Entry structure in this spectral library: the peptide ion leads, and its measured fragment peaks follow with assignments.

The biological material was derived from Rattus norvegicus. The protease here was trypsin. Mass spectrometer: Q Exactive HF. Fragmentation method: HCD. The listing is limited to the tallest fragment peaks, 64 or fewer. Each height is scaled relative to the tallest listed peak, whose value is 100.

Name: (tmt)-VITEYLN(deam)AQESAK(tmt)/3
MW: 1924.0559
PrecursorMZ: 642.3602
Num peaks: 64
101.071 19 imm Q
120.081 26
136.076 100 imm Y
159.077 21 internal SA
175.119 10
187.072 14 internal N(deam)A
200.103 7 internal AQ
217.211 16
217.233 13
230.171 61 intact tag
241.083 9
248.181 12
249.161 9 internal YL-CO
258.109 12 internal QE
277.155 7 internal YL
288.203 46
301.209 7
304.316 7
315.131 13 internal N(deam)AQ
329.240 14 b1
342.132 12
343.256 8
372.245 11
376.276 87 y1
387.220 20 y5-H2O²⁺
388.188 8
416.249 9
442.326 15 b2
447.314 44 y2
505.318 10
528.337 9
529.331 21
534.346 91 y3
543.371 14 b3
563.320 7
571.385 7
572.401 15
586.339 32
614.419 11
615.370 11
619.363 18
622.381 8
645.378 7 y4-H2O
663.391 55 y4
672.414 90 b4
714.390 25
766.395 7
774.423 15 y5-NH3
782.427 18
783.424 23
784.443 7
791.447 31 y5
807.487 7 a5
815.445 9
835.479 96 b5
868.509 7
948.562 37 b6
977.510 13 y7
997.592 27
1063.585 15 b7
1126.627 13
1127.650 19
1129.640 10
1134.629 19 b8
Confidence: very strong, 99%